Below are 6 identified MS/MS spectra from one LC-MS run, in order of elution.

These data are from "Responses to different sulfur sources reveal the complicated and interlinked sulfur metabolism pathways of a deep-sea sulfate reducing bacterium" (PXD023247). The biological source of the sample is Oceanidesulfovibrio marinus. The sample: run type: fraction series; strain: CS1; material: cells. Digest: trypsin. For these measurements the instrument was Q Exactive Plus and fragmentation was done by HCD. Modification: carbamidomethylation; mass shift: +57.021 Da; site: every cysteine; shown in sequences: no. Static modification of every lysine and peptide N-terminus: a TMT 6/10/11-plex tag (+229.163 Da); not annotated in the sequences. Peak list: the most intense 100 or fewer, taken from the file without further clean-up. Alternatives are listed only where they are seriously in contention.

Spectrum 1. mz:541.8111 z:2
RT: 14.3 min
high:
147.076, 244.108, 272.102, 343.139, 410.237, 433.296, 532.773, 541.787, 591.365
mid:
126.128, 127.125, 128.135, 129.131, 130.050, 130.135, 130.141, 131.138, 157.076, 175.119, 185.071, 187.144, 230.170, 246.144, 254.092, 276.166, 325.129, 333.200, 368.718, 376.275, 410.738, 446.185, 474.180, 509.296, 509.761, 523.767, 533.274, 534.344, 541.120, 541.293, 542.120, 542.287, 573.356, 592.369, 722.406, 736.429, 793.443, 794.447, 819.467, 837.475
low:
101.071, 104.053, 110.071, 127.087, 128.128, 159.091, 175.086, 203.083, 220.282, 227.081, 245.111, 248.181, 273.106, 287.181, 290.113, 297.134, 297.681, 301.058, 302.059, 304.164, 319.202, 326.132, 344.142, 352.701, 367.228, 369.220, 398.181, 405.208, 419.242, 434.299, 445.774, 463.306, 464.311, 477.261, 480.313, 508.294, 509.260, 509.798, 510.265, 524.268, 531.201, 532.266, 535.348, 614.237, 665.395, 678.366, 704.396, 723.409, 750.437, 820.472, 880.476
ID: HIGGAATVQ
Probability correct: 99%
Close rivals: -
What each peak is:
m/z 101.071: imm(Q)
m/z 110.071: imm(H)
m/z 126.128: reporter
m/z 127.125: reporter
m/z 128.128: reporter
m/z 128.135: reporter
m/z 129.131: reporter
m/z 130.135: reporter
m/z 130.141: reporter
m/z 131.138: reporter
m/z 147.076: y1+
m/z 230.170: cleaved tag
m/z 246.144: y2+
m/z 297.681: b4++
m/z 333.200: b5++
m/z 367.228: b1+
m/z 368.718: b6++
m/z 369.220: b6++ iso1
m/z 410.237: b7-H2O++
m/z 410.738: b7-H2O++ iso1
m/z 419.242: b7++
m/z 480.313: b2+
m/z 665.395: b5+
m/z 736.429: b6+
m/z 819.467: b7-H2O+
m/z 820.472: b7-H2O+ iso1
m/z 837.475: b7+

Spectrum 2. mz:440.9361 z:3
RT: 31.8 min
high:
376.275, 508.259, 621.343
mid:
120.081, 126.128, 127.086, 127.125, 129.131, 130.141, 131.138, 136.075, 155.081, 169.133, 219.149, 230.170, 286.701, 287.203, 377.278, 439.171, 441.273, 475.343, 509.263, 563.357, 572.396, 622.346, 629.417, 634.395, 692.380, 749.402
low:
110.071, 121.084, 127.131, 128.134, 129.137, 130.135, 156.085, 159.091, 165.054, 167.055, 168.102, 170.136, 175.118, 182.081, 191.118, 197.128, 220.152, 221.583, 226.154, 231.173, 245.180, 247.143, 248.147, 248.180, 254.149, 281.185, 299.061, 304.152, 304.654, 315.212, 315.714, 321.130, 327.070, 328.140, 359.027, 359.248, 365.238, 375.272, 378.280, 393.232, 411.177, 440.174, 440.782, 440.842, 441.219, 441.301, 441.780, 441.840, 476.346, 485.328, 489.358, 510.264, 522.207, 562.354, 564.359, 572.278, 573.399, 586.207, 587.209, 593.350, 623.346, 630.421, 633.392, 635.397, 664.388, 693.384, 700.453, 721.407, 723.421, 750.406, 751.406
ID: YN(deam)LAGPVK
Probability correct: 99%
Close rivals: -
What each peak is:
m/z 126.128: reporter
m/z 127.086: internal GP-CO
m/z 127.125: reporter
m/z 127.131: reporter
m/z 128.134: reporter
m/z 129.131: reporter
m/z 129.137: reporter
m/z 130.135: reporter
m/z 130.141: reporter
m/z 131.138: reporter
m/z 136.075: imm(Y)
m/z 155.081: internal GP
m/z 156.085: internal GP iso1
m/z 169.133: internal PV-CO
m/z 170.136: internal PV-CO iso1
m/z 197.128: internal PV
m/z 230.170: cleaved tag
m/z 231.173: cleaved tag iso1
m/z 254.149: internal GPV
m/z 286.701: y3++
m/z 287.203: y3++ iso1
m/z 315.212: y4++
m/z 315.714: y4++ iso1
m/z 359.248: y1-NH3+
m/z 365.238: a1+
m/z 376.275: y1+
m/z 377.278: y1+ iso1
m/z 378.280: y1+ iso2
m/z 393.232: b1+
m/z 475.343: y2+
m/z 476.346: y2+ iso1
m/z 508.259: b2+
m/z 509.263: b2+ iso1
m/z 510.264: b2+ iso2
m/z 572.396: y3+
m/z 573.399: y3+ iso1
m/z 593.350: a3+
m/z 621.343: b3+
m/z 622.346: b3+ iso1
m/z 623.346: b3+ iso2
m/z 629.417: y4+
m/z 630.421: y4+ iso1
m/z 664.388: a4+
m/z 692.380: b4+
m/z 693.384: b4+ iso1
m/z 700.453: y5+
m/z 721.407: a5+
m/z 749.402: b5+
m/z 750.406: b5+ iso1
m/z 751.406: b5+ iso2

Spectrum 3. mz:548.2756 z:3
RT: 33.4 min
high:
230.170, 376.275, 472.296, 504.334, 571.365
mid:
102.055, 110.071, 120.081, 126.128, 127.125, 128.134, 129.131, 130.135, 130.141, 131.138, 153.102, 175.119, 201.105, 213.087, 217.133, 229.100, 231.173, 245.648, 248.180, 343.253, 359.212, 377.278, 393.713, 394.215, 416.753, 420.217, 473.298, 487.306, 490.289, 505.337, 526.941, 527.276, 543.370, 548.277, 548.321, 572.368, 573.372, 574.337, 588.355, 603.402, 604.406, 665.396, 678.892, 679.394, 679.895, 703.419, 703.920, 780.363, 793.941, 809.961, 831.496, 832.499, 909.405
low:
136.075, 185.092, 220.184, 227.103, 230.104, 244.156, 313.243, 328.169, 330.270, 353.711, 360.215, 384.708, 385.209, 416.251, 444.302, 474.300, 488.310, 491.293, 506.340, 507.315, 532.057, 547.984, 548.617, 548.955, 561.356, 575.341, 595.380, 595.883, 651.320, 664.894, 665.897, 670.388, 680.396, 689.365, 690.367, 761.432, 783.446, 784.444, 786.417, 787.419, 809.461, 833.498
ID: IM(ox)PFEEAQNYR
Probability correct: 90%
Close rivals: -
What each peak is:
m/z 102.055: imm(E)
m/z 120.081: imm(F)
m/z 126.128: reporter
m/z 127.125: reporter
m/z 128.134: reporter
m/z 129.131: reporter
m/z 130.135: reporter
m/z 130.141: reporter
m/z 131.138: reporter
m/z 136.075: imm(Y)
m/z 175.119: y1+
m/z 230.170: cleaved tag
m/z 231.173: cleaved tag iso1
m/z 343.253: b1+
m/z 490.289: b2+
m/z 491.293: b2+ iso1
m/z 526.941: prec-CH4SO+++
m/z 527.276: prec-CH4SO+++ iso1
m/z 548.277: prec+++
m/z 651.320: y5+
m/z 780.363: y6+
m/z 909.405: y7+

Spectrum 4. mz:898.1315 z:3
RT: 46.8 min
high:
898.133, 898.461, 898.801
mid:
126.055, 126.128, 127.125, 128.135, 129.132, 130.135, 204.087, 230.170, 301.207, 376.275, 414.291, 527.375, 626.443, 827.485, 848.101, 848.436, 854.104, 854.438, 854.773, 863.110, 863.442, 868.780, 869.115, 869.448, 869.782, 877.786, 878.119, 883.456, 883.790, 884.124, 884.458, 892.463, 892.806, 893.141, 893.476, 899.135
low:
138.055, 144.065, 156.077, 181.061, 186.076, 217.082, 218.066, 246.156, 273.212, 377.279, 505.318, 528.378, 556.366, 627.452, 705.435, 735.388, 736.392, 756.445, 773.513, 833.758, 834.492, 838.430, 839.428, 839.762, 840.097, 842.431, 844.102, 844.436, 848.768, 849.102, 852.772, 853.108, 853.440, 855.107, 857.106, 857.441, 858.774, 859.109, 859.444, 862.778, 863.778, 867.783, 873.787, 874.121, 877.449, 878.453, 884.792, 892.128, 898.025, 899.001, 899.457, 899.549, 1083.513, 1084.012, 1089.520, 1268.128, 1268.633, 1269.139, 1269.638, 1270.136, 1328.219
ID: ALIVFGSTTGNTENVSETVEK with a calcium ion in place of two protons (+37.947 Da); the site is not settled
Probability correct: 90%
Close rivals: -
What each peak is:
m/z 126.128: reporter
m/z 127.125: reporter
m/z 128.135: reporter
m/z 129.132: reporter
m/z 130.135: reporter
m/z 230.170: cleaved tag
m/z 273.212: a1+
m/z 301.207: b1+
m/z 376.275: y1+
m/z 377.279: y1+ iso1
m/z 414.291: b2+
m/z 505.318: y2+
m/z 527.375: b3+
m/z 528.378: b3+ iso1
m/z 626.443: b4+
m/z 627.452: b4+ iso1
m/z 705.435: y4+
m/z 773.513: b5+
m/z 892.128: prec-H2O+++
m/z 892.463: prec-NH3+++
m/z 898.133: prec+++
m/z 898.461: prec+++ iso1
m/z 898.801: prec+++ iso2
m/z 899.135: prec+++ iso3
m/z 1083.513: y18++
m/z 1084.012: y18++ iso1

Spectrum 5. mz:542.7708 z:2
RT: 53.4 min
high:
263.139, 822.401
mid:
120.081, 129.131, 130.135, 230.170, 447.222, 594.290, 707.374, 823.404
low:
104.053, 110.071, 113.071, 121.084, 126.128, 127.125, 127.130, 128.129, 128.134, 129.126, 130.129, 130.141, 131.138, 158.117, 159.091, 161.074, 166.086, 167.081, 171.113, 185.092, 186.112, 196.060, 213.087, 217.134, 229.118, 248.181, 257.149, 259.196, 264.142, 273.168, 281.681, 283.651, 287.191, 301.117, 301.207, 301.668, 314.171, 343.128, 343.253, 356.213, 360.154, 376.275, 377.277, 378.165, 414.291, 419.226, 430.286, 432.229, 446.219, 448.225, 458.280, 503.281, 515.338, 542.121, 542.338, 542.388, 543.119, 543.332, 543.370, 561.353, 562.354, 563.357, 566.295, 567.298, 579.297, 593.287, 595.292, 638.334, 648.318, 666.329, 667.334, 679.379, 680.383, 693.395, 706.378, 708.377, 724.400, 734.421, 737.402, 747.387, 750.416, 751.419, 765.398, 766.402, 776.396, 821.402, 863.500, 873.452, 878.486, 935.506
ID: GCFLDPF
Probability correct: 98%
Close rivals: -
What each peak is:
m/z 120.081: imm(F)
m/z 121.084: imm(F) iso1
m/z 126.128: reporter
m/z 127.125: reporter
m/z 127.130: reporter
m/z 128.129: reporter
m/z 128.134: reporter
m/z 129.126: reporter
m/z 129.131: reporter
m/z 130.129: reporter
m/z 130.135: reporter
m/z 130.141: reporter
m/z 131.138: reporter
m/z 166.086: y1+
m/z 185.092: internal DP-CO
m/z 213.087: internal DP
m/z 229.118: internal LD
m/z 230.170: cleaved tag
m/z 259.196: a1+
m/z 263.139: y2+
m/z 264.142: y2+ iso1
m/z 287.191: b1+
m/z 360.154: y3-H2O+
m/z 378.165: y3+
m/z 419.226: a2+
m/z 447.222: b2+
m/z 448.225: b2+ iso1
m/z 566.295: a3+
m/z 567.298: a3+ iso1
m/z 594.290: b3+
m/z 595.292: b3+ iso1
m/z 679.379: a4+
m/z 680.383: a4+ iso1
m/z 707.374: b4+
m/z 708.377: b4+ iso1
m/z 822.401: b5+
m/z 823.404: b5+ iso1

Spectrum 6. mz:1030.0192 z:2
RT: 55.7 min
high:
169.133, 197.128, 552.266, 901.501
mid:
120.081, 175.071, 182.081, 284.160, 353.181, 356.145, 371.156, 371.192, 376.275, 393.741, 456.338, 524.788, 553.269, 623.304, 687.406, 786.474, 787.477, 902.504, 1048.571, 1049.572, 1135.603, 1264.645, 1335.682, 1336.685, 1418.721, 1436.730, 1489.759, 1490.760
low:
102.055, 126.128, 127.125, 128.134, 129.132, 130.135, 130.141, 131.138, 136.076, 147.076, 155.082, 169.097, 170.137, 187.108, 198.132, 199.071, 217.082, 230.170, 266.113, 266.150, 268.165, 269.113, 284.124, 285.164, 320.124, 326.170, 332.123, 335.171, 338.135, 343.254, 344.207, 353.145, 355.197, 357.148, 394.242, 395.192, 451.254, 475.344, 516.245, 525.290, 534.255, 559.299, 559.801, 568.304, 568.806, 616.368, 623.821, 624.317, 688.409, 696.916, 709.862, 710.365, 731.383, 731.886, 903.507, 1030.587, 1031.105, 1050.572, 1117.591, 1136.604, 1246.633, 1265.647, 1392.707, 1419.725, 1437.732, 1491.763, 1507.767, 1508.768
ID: ILCAVDFSEATAPVSSY
Probability correct: 99%
Close rivals: -
What each peak is:
m/z 102.055: imm(E)
m/z 120.081: imm(F)
m/z 126.128: reporter
m/z 127.125: reporter
m/z 128.134: reporter
m/z 129.132: reporter
m/z 130.135: reporter
m/z 130.141: reporter
m/z 131.138: reporter
m/z 136.076: imm(Y)
m/z 147.076: internal SS-CO
m/z 169.097: internal AP
m/z 169.133: internal PV-CO
m/z 170.137: internal PV-CO iso1
m/z 175.071: internal SS
m/z 182.081: y1+
m/z 187.108: internal VS
m/z 197.128: internal PV
m/z 198.132: internal PV iso1
m/z 199.071: internal SE-H2O
m/z 217.082: internal SE
m/z 230.170: cleaved tag
m/z 266.150: internal PVS-H2O
m/z 268.165: internal APV
m/z 269.113: y2+
m/z 284.160: internal PVS
m/z 285.164: internal PVS iso1
m/z 338.135: y3-H2O+
m/z 343.254: b1+
m/z 355.197: internal APVS
m/z 356.145: y3+
m/z 357.148: y3+ iso1
m/z 371.192: internal PVSS
m/z 456.338: b2+
m/z 534.255: y5-H2O+
m/z 552.266: y5+
m/z 553.269: y5+ iso1
m/z 616.368: b3+
m/z 623.304: y6+
m/z 687.406: b4+
m/z 688.409: b4+ iso1
m/z 786.474: b5+
m/z 787.477: b5+ iso1
m/z 901.501: b6+
m/z 902.504: b6+ iso1
m/z 903.507: b6+ iso2
m/z 1048.571: b7+
m/z 1049.572: b7+ iso1
m/z 1050.572: b7+ iso2
m/z 1117.591: b8-H2O+
m/z 1135.603: b8+
m/z 1136.604: b8+ iso1
m/z 1246.633: b9-H2O+
m/z 1264.645: b9+
m/z 1265.647: b9+ iso1
m/z 1335.682: b10+
m/z 1336.685: b10+ iso1
m/z 1418.721: b11-H2O+
m/z 1419.725: b11-H2O+ iso1
m/z 1436.730: b11+
m/z 1437.732: b11+ iso1
m/z 1489.759: b12-H2O+
m/z 1490.760: b12-H2O+ iso1
m/z 1491.763: b12-H2O+ iso2
m/z 1507.767: b12+
m/z 1508.768: b12+ iso1